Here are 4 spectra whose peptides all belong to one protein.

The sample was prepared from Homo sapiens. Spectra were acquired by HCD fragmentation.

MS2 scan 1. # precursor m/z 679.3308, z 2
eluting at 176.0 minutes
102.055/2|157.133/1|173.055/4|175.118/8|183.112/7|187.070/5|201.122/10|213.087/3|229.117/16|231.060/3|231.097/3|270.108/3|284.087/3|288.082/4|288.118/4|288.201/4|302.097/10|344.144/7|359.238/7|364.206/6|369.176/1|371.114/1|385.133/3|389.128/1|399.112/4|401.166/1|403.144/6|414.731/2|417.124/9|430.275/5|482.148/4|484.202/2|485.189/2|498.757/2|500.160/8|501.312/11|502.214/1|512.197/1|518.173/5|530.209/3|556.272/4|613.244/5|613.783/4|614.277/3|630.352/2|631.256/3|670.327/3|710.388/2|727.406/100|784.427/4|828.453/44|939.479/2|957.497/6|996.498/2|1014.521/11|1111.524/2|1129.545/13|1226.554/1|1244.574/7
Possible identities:
1) IDDGETPEAAALR (99%)
Interpreted peaks:
102.055/2 = immonium E|157.133/1 = ?|173.055/4 = internal-DG|175.118/8 = y1|183.112/7 = ?|187.070/5 = internal-GE|201.122/10 = a2|213.087/3 = internal-ET-H2O|229.117/16 = b2|231.060/3 = internal-DD|231.097/3 = internal-ET|270.108/3 = internal-GET-H2O|284.087/3 = internal-DGE-H2O|288.082/4 = internal-DDG|288.118/4 = internal-GET|288.201/4 = y2|302.097/10 = internal-DGE|344.144/7 = b3|359.238/7 = y3|364.206/6 = y7++|369.176/1 = internal-PEAA|371.114/1 = ?|385.133/3 = ?|389.128/1 = ?|399.112/4 = ?|401.166/1 = b4|403.144/6 = internal-DGET|414.731/2 = y8++|417.124/9 = internal-DDGE|430.275/5 = y4|482.148/4 = ?|484.202/2 = ?|485.189/2 = ?|498.757/2 = y10-H2O++|500.160/8 = ?|501.312/11 = y5|502.214/1 = a5|512.197/1 = b5-H2O|518.173/5 = ?|530.209/3 = b5|556.272/4 = y11-H2O++|613.244/5 = b6-H2O|613.783/4 = y12-H2O++|614.277/3 = y12-NH3++|630.352/2 = y6|631.256/3 = b6|670.327/3 = p-H2O++|710.388/2 = ?|727.406/100 = y7|784.427/4 = ?|828.453/44 = y8|939.479/2 = y9-H2O|957.497/6 = y9|996.498/2 = y10-H2O|1014.521/11 = y10|1111.524/2 = y11-H2O|1129.545/13 = y11|1226.554/1 = y12-H2O|1244.574/7 = y12

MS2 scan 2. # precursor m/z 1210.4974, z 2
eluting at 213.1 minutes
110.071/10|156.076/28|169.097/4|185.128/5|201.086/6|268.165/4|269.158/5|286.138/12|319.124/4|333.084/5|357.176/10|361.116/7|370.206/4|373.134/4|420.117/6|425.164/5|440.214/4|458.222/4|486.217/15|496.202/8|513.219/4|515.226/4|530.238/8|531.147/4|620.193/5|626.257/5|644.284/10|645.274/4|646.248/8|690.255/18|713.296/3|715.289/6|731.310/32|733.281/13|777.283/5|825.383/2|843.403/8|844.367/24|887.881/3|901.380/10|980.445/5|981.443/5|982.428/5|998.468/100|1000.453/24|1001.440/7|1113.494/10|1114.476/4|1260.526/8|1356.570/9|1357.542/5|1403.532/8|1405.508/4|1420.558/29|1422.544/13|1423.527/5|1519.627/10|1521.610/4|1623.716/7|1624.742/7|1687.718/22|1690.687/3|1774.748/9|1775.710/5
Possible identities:
1) GDIAEC[Carbamidomethyl]SPAVC[Carbamidomethyl]M[Oxidation]DPGLSNC[Carbamidomethyl]TIH (99%)
Interpreted peaks:
110.071/10 = immonium H|156.076/28 = y1|169.097/4 = internal-PA|185.128/5 = internal-IA|201.086/6 = internal-AE|268.165/4 = internal-PAV|269.158/5 = y2|286.138/12 = b3|319.124/4 = ?|333.084/5 = ?|357.176/10 = b4|361.116/7 = internal-AEC[Carbamidomethyl]|370.206/4 = y3|373.134/4 = ?|420.117/6 = ?|425.164/5 = ?|440.214/4 = ?|458.222/4 = a5|486.217/15 = b5|496.202/8 = ?|513.219/4 = ?|515.226/4 = ?|530.238/8 = y4|531.147/4 = ?|620.193/5 = ?|626.257/5 = ?|644.284/10 = y5|645.274/4 = ?|646.248/8 = b6|690.255/18 = internal-PAVC[Carbamidomethyl]M[Oxidation]D|713.296/3 = y6-H2O|715.289/6 = ?|731.310/32 = y6|733.281/13 = b7|777.283/5 = ?|825.383/2 = ?|843.403/8 = ?|844.367/24 = y15++|887.881/3 = y16++|901.380/10 = ?|980.445/5 = ?|981.443/5 = y9-NH3|982.428/5 = b10-H2O|998.468/100 = y9|1000.453/24 = ?|1001.440/7 = ?|1113.494/10 = y10|1114.476/4 = ?|1260.526/8 = y11|1356.570/9 = y12-CH4SO|1357.542/5 = ?|1403.532/8 = y12-NH3|1405.508/4 = ?|1420.558/29 = y12|1422.544/13 = ?|1423.527/5 = ?|1519.627/10 = y13|1521.610/4 = ?|1623.716/7 = y15-CH4SO|1624.742/7 = ?|1687.718/22 = y15|1690.687/3 = ?|1774.748/9 = y16|1775.710/5 = ?

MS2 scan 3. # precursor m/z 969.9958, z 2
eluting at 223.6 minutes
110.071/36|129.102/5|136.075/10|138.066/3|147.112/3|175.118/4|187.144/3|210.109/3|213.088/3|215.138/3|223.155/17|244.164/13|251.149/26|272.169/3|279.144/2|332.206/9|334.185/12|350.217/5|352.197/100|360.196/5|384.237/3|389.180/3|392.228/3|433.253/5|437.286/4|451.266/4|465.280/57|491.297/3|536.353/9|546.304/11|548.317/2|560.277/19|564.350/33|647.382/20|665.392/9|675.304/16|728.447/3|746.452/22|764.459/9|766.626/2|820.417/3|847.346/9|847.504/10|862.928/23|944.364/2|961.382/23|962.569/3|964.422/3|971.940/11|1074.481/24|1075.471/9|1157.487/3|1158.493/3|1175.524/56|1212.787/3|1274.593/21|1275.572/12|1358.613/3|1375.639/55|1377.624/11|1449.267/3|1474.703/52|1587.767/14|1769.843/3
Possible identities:
1) TIHIVTVTINGDDAENAR (99%)
Interpreted peaks:
110.071/36 = immonium H|129.102/5 = ?|136.075/10 = ?|138.066/3 = ?|147.112/3 = ?|175.118/4 = y1|187.144/3 = a2|210.109/3 = ?|213.088/3 = ?|215.138/3 = b2|223.155/17 = internal-IH-CO|244.164/13 = ?|251.149/26 = internal-IH|272.169/3 = ?|279.144/2 = ?|332.206/9 = ?|334.185/12 = b3-H2O|350.217/5 = internal-HIV|352.197/100 = b3|360.196/5 = y3|384.237/3 = ?|389.180/3 = ?|392.228/3 = ?|433.253/5 = ?|437.286/4 = a4|451.266/4 = internal-HIVT|465.280/57 = b4|491.297/3 = ?|536.353/9 = a5|546.304/11 = ?|548.317/2 = ?|560.277/19 = y5|564.350/33 = b5|647.382/20 = b6-H2O|665.392/9 = b6|675.304/16 = y6|728.447/3 = ?|746.452/22 = b7-H2O|764.459/9 = b7|766.626/2 = ?|820.417/3 = ?|847.346/9 = y8|847.504/10 = b8-H2O|862.928/23 = y16++|944.364/2 = y9-NH3|961.382/23 = y9|962.569/3 = ?|964.422/3 = ?|971.940/11 = ?|1074.481/24 = y10|1075.471/9 = ?|1157.487/3 = ?|1158.493/3 = y11-NH3|1175.524/56 = y11|1212.787/3 = ?|1274.593/21 = y12|1275.572/12 = ?|1358.613/3 = y13-NH3|1375.639/55 = y13|1377.624/11 = ?|1449.267/3 = ?|1474.703/52 = y14|1587.767/14 = y15|1769.843/3 = ?

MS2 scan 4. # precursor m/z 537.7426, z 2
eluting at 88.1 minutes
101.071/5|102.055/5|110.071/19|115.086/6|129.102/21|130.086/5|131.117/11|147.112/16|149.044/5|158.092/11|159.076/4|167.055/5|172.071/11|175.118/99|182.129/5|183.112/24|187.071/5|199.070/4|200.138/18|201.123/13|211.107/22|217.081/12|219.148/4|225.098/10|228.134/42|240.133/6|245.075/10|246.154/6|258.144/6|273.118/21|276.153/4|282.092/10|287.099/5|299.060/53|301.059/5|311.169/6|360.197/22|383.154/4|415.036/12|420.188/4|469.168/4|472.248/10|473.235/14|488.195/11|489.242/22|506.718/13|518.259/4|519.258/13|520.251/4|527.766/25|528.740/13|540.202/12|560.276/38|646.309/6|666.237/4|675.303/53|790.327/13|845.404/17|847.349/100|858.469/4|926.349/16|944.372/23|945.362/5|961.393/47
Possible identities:
1) INGDDAENAR (99%)
Interpreted peaks:
101.071/5 = ?|102.055/5 = immonium E|110.071/19 = ?|115.086/6 = ?|129.102/21 = ?|130.086/5 = ?|131.117/11 = ?|147.112/16 = ?|149.044/5 = ?|158.092/11 = y1-NH3|159.076/4 = internal-DA-CO|167.055/5 = ?|172.071/11 = internal-NG|175.118/99 = y1|182.129/5 = ?|183.112/24 = ?|187.071/5 = internal-DA|199.070/4 = ?|200.138/18 = a2|201.123/13 = ?|211.107/22 = b2-NH3|217.081/12 = ?|219.148/4 = ?|225.098/10 = ?|228.134/42 = b2|240.133/6 = ?|245.075/10 = ?|246.154/6 = y2|258.144/6 = ?|273.118/21 = ?|276.153/4 = ?|282.092/10 = ?|287.099/5 = internal-NGD|299.060/53 = ?|301.059/5 = ?|311.169/6 = ?|360.197/22 = y3|383.154/4 = b4-NH3|415.036/12 = ?|420.188/4 = ?|469.168/4 = ?|472.248/10 = ?|473.235/14 = ?|488.195/11 = ?|489.242/22 = y4|506.718/13 = ?|518.259/4 = ?|519.258/13 = ?|520.251/4 = ?|527.766/25 = ?|528.740/13 = p-H2O++|540.202/12 = ?|560.276/38 = y5|646.309/6 = ?|666.237/4 = ?|675.303/53 = y6|790.327/13 = y7|845.404/17 = ?|847.349/100 = y8|858.469/4 = ?|926.349/16 = ?|944.372/23 = y9-NH3|945.362/5 = ?|961.393/47 = y9

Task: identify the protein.
ADP-sugar pyrophosphatase (NUDT5, Q9UKK9).

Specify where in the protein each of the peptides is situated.
IDDGETPEAAALR (99-111), GDIAECSPAVCMDPGLSNCTIH (121-142), TIHIVTVTINGDDAENAR (140-157), INGDDAENAR (148-157).

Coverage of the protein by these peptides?
The covered part amounts to 50 of 219 residues (23%).